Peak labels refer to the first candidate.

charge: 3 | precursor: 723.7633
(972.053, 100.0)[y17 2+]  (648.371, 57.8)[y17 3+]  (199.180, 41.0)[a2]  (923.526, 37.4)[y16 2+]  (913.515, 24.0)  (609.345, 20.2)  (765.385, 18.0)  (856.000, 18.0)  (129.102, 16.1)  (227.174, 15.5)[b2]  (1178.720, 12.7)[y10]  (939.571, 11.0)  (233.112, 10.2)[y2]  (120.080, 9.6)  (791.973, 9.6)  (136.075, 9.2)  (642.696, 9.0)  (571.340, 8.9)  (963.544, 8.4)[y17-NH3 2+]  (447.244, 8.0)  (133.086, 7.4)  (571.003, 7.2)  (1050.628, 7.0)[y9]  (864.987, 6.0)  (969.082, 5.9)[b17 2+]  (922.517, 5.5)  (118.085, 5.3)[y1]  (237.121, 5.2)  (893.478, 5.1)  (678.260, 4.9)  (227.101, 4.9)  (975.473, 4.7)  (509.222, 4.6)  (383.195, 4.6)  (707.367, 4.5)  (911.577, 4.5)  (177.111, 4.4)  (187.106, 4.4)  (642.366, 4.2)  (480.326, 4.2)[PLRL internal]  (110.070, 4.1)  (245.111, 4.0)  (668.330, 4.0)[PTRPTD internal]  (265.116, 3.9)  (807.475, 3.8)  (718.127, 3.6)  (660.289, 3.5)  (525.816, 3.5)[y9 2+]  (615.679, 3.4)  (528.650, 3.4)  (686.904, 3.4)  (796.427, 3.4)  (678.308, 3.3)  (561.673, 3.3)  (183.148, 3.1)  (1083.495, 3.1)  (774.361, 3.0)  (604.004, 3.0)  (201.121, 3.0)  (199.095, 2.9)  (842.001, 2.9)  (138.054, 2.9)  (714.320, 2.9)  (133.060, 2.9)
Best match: ILPPTRPTDKPLRLPLQDV, probable, 90%
PTMs: none; Chemical formula: C99H169N27O27; Calculated monoisotopic mass: 2168.2681 Da; Error: -0.0 ppm; Matched intensity: 50%; Backbone bonds with an ion: 6 of 18; Measured neutral mass: 2168.268 Da

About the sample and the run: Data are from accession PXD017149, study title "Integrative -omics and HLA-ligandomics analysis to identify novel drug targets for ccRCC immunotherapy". Organism(s): Homo sapiens. Sample conditions: material: tumor tissue; clinical group: clear cell renal cell carcinoma; extract: HLA class II peptides (Tü39 and L243 immunoprecipitation). Peptides analyzed as is, no protease digest. MS instrument: LTQ Orbitrap | fragmentation: HCD.